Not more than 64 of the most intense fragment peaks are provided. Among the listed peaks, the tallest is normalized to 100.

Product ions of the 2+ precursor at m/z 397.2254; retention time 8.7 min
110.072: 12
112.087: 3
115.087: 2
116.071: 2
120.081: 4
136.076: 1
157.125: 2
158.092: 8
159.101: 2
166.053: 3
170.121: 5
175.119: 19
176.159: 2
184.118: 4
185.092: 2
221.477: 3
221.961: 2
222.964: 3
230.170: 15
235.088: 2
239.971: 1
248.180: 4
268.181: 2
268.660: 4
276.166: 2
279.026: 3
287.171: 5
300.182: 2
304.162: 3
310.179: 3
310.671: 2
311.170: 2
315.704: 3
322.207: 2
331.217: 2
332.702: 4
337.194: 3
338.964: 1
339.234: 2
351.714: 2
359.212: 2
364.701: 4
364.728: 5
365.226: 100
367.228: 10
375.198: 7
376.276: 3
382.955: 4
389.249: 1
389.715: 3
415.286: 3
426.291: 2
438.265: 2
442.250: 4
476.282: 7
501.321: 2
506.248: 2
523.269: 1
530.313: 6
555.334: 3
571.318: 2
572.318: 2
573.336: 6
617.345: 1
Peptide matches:
* VFGAMIR (confidence 30%)
* something unlisted (confidence 70%)
Ions assigned:
| m/z | ion |
|---|---|
| 112.09 | imm(R-NH3) |
| 120.08 | imm(F) |
| 158.09 | y1-NH3 |
| 175.12 | y1 |
| 276.17 | a3 |
| 304.16 | b3 |
| 375.20 | b4 |
| 506.25 | b5 |

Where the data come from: This sample is of Oceanidesulfovibrio marinus origin. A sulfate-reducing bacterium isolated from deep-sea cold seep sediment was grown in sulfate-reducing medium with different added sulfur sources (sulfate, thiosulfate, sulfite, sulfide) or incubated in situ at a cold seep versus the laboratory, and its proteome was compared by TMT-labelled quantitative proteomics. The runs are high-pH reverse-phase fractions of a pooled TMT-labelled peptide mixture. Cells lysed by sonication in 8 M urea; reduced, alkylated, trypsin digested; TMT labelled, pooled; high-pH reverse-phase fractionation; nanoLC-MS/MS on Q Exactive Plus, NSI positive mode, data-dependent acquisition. Experimental condition: run type: fraction series; strain: CS1; material: cells. Protease for the digest: trypsin. Mass spectrometer: Q Exactive Plus. Fragmentation method: HCD.